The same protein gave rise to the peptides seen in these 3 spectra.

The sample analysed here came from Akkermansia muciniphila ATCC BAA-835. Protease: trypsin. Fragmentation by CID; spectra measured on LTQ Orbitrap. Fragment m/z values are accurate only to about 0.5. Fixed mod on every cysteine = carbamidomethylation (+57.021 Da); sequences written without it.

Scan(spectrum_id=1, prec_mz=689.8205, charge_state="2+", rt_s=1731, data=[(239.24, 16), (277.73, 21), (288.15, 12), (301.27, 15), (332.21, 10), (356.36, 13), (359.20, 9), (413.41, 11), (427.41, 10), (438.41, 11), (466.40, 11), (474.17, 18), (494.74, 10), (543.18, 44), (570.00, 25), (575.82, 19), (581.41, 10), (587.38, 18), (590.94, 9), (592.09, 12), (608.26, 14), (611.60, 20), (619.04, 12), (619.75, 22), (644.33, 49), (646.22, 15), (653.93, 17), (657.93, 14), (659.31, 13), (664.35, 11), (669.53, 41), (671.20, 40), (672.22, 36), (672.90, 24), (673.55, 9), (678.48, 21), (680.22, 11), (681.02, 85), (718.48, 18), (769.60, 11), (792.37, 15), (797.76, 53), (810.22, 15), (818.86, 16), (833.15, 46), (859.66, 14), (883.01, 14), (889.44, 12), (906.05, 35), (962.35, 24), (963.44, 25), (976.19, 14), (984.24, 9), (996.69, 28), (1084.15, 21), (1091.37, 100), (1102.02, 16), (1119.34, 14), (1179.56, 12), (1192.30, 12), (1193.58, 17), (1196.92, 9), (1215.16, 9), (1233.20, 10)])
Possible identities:
- WTEEDMNNVIK, probability 0.99
Peak labels:
288.15: b2
359.20: y3
587.38: y5
681.02: prec-H2O++
718.48: y6
792.37: b6
833.15: y7
906.05: b7
962.35: y8
1091.37: y9
1119.34: b9
1192.30: y10

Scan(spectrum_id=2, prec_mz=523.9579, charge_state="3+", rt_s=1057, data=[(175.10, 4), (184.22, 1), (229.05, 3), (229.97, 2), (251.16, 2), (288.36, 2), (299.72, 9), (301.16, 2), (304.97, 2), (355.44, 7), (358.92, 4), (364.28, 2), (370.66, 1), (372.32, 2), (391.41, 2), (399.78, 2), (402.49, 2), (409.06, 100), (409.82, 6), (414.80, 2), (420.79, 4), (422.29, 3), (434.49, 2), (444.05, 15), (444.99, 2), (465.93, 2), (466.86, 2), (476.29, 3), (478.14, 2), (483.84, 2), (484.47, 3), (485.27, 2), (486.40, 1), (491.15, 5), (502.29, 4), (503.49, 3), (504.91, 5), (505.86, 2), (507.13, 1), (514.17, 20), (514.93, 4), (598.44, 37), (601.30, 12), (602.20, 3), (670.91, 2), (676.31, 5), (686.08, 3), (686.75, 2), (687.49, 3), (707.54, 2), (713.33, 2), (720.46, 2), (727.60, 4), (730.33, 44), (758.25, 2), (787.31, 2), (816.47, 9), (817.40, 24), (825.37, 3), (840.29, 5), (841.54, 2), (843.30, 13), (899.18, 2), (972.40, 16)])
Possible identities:
- REESVEIEPVVKR, probability 0.99
Peak labels:
175.10: y1
299.72: y5++
420.79: y7++
422.29: b7++
502.29: b4
598.44: y5
601.30: b5
602.20: b5 M+1
727.60: y6
730.33: b6
825.37: b7-H2O
843.30: b7
972.40: b8

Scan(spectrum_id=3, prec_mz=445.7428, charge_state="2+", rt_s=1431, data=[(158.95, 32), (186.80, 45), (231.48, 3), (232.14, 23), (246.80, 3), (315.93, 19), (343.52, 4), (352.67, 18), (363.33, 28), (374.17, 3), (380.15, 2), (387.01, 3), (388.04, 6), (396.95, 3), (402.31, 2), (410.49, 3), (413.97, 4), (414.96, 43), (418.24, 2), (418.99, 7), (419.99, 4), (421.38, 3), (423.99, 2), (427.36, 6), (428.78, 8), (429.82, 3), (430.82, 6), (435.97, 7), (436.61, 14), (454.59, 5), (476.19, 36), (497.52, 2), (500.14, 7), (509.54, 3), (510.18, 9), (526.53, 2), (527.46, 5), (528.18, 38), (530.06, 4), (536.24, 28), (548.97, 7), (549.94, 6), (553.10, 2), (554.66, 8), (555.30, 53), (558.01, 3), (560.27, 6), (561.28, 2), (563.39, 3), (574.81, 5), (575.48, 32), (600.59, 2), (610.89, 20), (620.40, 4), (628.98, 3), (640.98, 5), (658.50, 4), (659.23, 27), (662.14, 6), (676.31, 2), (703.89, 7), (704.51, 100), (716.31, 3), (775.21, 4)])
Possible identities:
- SVEVLMGR, probability 0.99
Peak labels:
158.95: a2
186.80: b2
232.14: y2
315.93: b3
352.67: y6++
363.33: y3
414.96: b4
436.61: prec-H2O++
476.19: y4
510.18: b5-H2O
528.18: b5
575.48: y5
659.23: b6
704.51: y6
716.31: b7

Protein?
Hyalurononglucosaminidase (Amuc_0052, B2ULA9).

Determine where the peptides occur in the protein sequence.
WTEEDMNNVIK (212-222), REESVEIEPVVKR (438-450), SVEVLMGR (638-645).

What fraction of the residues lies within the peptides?
3%, that is 32 of 953 residues.